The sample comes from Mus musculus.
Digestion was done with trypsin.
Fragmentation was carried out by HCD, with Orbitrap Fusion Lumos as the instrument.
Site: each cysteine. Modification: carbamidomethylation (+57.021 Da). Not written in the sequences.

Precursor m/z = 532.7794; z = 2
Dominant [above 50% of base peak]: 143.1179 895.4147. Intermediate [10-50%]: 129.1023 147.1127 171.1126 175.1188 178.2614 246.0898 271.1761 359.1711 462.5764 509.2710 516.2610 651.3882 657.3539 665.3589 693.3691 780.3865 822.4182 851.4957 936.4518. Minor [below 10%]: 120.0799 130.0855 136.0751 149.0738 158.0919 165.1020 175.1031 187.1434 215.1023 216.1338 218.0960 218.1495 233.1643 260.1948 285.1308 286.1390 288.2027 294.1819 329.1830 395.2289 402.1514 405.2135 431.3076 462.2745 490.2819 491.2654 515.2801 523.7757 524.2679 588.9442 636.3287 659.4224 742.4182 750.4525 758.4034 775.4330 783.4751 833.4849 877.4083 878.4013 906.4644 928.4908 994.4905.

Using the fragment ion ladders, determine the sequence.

A precursor at m/z 532.7794 with charge 2+ means a neutral mass of 1063.544 Da.

The y ladder begins at 19.018 (water plus a proton) and is read from the C-terminus:
y1 147.1127: +128.0949 = K
y2 218.1495: +71.0368 = A
y4 462.2745: +244.1250 = maybe F + P, or L/I + M; order not shown
y6 636.3287: +174.0542 = perhaps S + S
y7 822.4182: +186.0895 = W
y8 936.4518: +114.0336 = N
How far from the last y ion to MH+? 128.10 = K

Reading, N- to C-terminus: KNW{174.0542}{244.1250}AK (unresolved stretches are given as masses).

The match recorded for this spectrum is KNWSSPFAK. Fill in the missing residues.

Gap 174.0542 -> SS (174.064)
Gap 244.1250 -> PF (244.121)
Its calculated mass is 1063.545 Da, and the precursor gives 1063.544.

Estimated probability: 99%
Peak identities: 120.0799: Imm-F, 129.1023: y1-H2O, 130.0855: y1-NH3, 147.1127: y1, 218.1495: y2, 462.2745: y4, 516.2610: b4, 523.7757: precursor-H2O 2+, 524.2679: precursor-NH3 2+, 636.3287: y6, 822.4182: y7, 936.4518: y8
Probable second peptide in the scan: AVDDGVNTFK, charge 2, m/z 533.26; its peaks: 171.1126: b2, 286.1390: b3, 294.1819: y2, 395.2289: y3, 509.2710: y4, 665.3589: y6, 780.3865: y7, 895.4147: y8